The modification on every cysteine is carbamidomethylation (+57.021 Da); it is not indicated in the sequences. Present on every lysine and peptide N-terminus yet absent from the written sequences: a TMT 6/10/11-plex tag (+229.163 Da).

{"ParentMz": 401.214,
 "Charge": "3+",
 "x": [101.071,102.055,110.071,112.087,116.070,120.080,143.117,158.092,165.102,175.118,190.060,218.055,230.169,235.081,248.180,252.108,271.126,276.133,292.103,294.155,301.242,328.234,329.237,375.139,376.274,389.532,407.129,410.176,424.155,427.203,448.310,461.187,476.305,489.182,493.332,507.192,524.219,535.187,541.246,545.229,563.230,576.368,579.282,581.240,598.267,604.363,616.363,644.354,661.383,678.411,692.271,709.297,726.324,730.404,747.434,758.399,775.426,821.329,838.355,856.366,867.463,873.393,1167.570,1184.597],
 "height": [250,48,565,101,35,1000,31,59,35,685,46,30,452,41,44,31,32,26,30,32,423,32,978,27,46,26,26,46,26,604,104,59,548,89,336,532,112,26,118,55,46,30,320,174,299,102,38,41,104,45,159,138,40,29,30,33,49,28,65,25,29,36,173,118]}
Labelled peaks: 175.118: y1, 427.203: y3, 541.246: y4, 271.126: y4++, 598.267: y5, 726.324: y6, 873.393: y7, 329.237: b1, 476.305: b2, 604.363: b3, 661.383: b4, 775.426: b5, 158.092: y1-NH3, 410.176: y3-NH3, 524.219: y4-NH3, 581.240: y5-NH3, 709.297: y6-NH3, 856.366: y7-NH3, 644.354: b4-NH3, 758.399: b5-NH3, 301.242: a1, 448.310: a2, 576.368: a3, 747.434: a5, 252.108: NH internal, 276.133: FQ internal, 424.155: GNHD internal, 101.071: imm Q, 110.071: imm H, 112.087: imm R-NH3, 120.080: imm F, 230.169: intact tag
Top hit: VFQGNHDR (confidence 0.99)
PTMs: only the fixed ones; Formula: C49[13C]4H81N16[15N]O15; Explained intensity: 73%; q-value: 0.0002; Neutral mass: 1200.620 Da; Order not shown by the fragments: H6-D7

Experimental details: Organism: Nematostella vectensis. Recorded for this sample: material: decellularized mesoglea (extracellular matrix). Enzyme: trypsin. The instrument in this experiment was Q Exactive.